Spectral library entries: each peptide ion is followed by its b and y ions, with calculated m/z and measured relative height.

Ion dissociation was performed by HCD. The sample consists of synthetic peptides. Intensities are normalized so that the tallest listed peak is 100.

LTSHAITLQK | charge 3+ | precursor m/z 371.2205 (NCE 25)
147.113 15 y1
215.139 7 b2
220.119 2 b4++
255.637 2 b5++
275.171 8 y2
388.255 6 y3
405.745 68 y7++
439.230 2 b4
449.261 38 y8++
483.274 1 b9++
489.303 21 y4
499.785 100 y9++
510.267 13 b5
602.387 15 y5
623.351 3 b6
673.424 30 y6
724.399 5 b7
810.483 5 y7

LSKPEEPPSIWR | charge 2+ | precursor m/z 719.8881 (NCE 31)
175.119 4 y1
201.123 3 b2
329.218 3 b3
361.198 2 y2
378.214 4 y6++
555.783 14 y9++
619.830 17 y10++
658.367 4 y5
663.346 4 y11++
684.356 3 b6
755.420 55 y6
884.462 11 y7
1013.505 8 y8
1110.558 100 y9

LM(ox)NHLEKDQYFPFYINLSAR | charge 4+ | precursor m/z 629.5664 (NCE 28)
175.119 5 y1
246.156 4 y2
280.661 2 y5++
333.188 34 y3
337.203 4 y6++
418.735 2 y7++
446.272 28 y4
479.227 5 b11+++
511.578 8 b12+++
540.795 3 y9++
560.315 100 y5
625.313 4 b5
644.803 3 b10++
673.399 29 y6
718.337 20 b11++
754.355 7 b6
766.864 14 b12++
836.462 13 y7
840.398 52 b13++
921.930 31 b14++
978.472 3 b15++
983.531 1 y8
1035.493 3 b16++
1080.584 2 y9
1288.599 2 b10
1435.667 3 b11